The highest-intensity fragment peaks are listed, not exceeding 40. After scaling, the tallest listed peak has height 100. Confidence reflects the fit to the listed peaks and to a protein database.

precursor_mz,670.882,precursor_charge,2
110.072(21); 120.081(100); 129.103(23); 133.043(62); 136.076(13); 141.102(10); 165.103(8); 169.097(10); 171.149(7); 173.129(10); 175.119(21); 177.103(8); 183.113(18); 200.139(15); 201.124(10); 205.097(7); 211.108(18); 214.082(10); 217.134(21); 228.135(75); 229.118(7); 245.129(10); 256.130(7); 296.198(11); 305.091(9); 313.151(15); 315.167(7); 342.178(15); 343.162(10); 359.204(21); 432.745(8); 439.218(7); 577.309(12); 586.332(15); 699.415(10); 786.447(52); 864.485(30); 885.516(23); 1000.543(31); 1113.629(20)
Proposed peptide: LNLDVSINLPSR, 99%
Modified residues: none | Elemental formula: C58H101N17O19 | Backbone bonds with an ion: 8 of 11 | Taxon: Equus caballus | Order taken from the database: L1-N2, N8-L9, P10-S11
Peak labels: y1 (175.12); y3 (359.20); y5 (586.33); y6 (699.42); y7 (786.45); y8 (885.52); y9 (1000.54); y10 (1113.63); b2 (228.14); y3-NH3 (342.18); b2-NH3 (211.11); b4-NH3 (439.22); a2 (200.14); internal SI-CO (173.13); internal SI-H2O (183.11); internal SI (201.12); internal LD (229.12); internal SIN (315.17); internal NLD (343.16)

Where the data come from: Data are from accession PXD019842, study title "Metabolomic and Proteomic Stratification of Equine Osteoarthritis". The sample material stems from Equus caballus. Experimental condition: material: synovial fluid; extract: ProteoMiner depleted. The enzyme used for digestion was trypsin. Spectra from Q Exactive.